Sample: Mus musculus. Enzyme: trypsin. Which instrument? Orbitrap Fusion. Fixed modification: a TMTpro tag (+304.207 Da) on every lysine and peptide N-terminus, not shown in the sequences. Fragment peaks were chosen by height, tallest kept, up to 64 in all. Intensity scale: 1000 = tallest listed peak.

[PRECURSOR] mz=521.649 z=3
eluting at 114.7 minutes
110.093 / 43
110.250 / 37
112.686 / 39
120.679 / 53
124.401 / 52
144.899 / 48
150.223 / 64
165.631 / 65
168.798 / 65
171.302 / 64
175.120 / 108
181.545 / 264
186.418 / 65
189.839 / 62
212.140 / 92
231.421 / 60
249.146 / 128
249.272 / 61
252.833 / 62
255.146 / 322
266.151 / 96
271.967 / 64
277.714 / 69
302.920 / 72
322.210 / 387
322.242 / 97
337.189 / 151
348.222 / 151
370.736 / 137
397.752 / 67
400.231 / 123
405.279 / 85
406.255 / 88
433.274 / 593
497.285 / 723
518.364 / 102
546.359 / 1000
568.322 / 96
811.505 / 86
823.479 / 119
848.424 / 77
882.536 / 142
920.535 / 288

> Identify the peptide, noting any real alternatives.
QLPPAALAPGAPR 0.99

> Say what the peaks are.
- y1, 175.120
- y4, 400.231
- y5, 497.285
- y5 2+, 249.146
- y6, 568.322
- y9, 823.479
- y10, 920.535
- b1, 433.274
- b2, 546.359
- b5, 811.505
- b6, 882.536
- y2-NH3, 255.146
- a1, 405.279
- a2, 518.364
- int(PPA), 266.151
- int(PPAA), 337.189

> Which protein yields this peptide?
Constitutive coactivator of PPAR-gamma-like protein 2 (Fam120c, Q8C3F2), residues 42 to 54.

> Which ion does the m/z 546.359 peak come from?
At m/z 546.359: b2, corresponding to the first 2 residues (QL), charge 1+.